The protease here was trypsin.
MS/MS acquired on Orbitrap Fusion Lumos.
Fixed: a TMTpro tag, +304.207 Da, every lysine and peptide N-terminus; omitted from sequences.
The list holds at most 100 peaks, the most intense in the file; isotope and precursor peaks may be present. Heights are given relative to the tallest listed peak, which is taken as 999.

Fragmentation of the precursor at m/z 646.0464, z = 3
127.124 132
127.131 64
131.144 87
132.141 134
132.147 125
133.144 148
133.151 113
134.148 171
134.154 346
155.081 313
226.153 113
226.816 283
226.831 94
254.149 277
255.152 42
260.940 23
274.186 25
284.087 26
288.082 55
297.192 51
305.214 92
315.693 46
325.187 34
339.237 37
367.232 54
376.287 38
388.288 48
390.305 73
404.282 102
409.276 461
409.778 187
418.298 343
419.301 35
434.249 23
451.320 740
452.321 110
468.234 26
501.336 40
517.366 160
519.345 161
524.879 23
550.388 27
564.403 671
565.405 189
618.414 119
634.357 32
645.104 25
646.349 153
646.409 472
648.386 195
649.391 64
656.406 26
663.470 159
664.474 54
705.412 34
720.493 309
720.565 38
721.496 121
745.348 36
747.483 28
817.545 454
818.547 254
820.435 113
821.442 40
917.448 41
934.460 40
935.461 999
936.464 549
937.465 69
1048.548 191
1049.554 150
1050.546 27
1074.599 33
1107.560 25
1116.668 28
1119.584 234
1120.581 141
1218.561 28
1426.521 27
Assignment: ITQ[+0.9840]GDDLAPGVLK (99%)
Elemental formula: C74[13C]14H148N16[15N]4O27 | Monoisotopic mass: 1935.1174 Da | Error: -0.0 ppm | Intensity explained: 80% | Bonds covered: 12 of 12 | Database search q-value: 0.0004 | Stretches of unproven order: none
Explained peaks:
451.32	y1 +K
564.40	y2 +L
663.47	y3 +V
720.49	y4 +G
817.55	y5 +P
409.28	y5^2
501.34	y7^2 +LA
418.30	b1 +I
519.35	b2 +T
648.39	b3 +Q[+0.9840]
705.41	b4 +G
820.44	b5 +D
935.46	b6 +D
1048.55	b7 +L
1119.58	b8 +A
917.45	b6-18
390.31	a1
155.08	int PG
254.15	int PGV
288.08	int GDD
325.19	int APGV
367.23	int PGVL
305.21	whole tag
127.12	tag reporter
127.13	tag reporter
131.14	tag reporter
132.14	tag reporter
132.15	tag reporter
133.14	tag reporter
133.15	tag reporter
134.15	tag reporter
134.15	tag reporter
255.15	int PGV 13C
409.78	y5^2 13C
419.30	b1 13C
452.32	y1 13C
565.41	y2 13C
649.39	b3 13C
664.47	y3 13C
721.50	y4 13C
818.55	y5 13C
821.44	b5 13C
936.46	b6 13C
937.47	b6 13C2
1049.55	b7 13C
1120.58	b8 13C